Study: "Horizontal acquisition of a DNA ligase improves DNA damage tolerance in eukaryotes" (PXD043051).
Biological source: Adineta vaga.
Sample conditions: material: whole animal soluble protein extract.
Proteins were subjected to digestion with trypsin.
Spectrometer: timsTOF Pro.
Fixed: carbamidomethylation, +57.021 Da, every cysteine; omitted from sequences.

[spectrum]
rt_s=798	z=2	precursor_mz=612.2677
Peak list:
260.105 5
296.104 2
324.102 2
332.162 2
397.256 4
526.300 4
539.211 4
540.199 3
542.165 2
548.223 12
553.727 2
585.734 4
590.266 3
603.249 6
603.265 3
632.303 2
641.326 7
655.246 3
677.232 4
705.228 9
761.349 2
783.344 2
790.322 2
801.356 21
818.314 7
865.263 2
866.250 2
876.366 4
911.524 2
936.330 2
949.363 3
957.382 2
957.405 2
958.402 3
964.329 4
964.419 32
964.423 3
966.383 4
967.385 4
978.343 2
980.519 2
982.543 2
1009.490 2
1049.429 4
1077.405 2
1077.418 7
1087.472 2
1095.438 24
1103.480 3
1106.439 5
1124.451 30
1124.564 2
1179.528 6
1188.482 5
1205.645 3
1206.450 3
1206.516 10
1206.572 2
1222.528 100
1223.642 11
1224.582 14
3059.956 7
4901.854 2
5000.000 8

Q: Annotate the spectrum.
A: 260.11 -> b2; 397.26 -> y3; 526.30 -> y4; 539.21 -> b8 2+; 542.17 -> internal CDEH; 553.73 -> y8-H2O 2+; 641.33 -> y5; 783.34 -> y6-H2O; 801.36 -> y6; 936.33 -> a7; 964.33 -> b7; 964.42 -> y7; 1077.42 -> b8; 1106.44 -> y8-H2O; 1124.45 -> y8

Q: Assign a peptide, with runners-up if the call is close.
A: VCYCDEHIK (confidence 99%)

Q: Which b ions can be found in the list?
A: b2, b7 and b8.